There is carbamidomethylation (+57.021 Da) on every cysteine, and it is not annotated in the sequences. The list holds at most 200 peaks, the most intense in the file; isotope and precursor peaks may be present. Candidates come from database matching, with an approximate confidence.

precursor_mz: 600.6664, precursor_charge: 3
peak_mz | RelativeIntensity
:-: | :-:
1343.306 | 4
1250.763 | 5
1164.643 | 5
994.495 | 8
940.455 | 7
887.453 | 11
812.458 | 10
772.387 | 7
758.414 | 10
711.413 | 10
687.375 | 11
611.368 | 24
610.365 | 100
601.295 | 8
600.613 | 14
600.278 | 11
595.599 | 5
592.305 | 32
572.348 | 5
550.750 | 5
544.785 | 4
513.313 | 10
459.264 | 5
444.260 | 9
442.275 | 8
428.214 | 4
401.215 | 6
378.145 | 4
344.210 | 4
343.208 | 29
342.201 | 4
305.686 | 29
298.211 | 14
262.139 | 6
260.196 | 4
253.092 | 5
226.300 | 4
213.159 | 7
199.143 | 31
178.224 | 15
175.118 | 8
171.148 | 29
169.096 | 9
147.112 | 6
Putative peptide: VVVLSSNSTTTTPAVPAR
Reliability: 99%
Modified residues: none; Chemical formula: C77H134N22O27; Cleavages seen: 9 of 17; Neutral mass: 1798.977 Da
Fragment ions:
ion	m/z
y6+	610.365
b2+	199.143
a2+	171.148
y6++	305.686
y3+	343.208
y6+ isotope	611.368
b3+	298.211
y5+	513.313
y7+	711.413
y8+	812.458
PA internal	169.096
y1+	175.118
y4+	442.275
VL internal	213.159
y3+ isotope	344.210

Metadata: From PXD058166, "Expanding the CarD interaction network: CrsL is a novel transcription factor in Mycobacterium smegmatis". The sample comes from Mycolicibacterium smegmatis. The protease here was trypsin. Note that the data were acquired on Orbitrap Fusion Lumos with HCD fragmentation.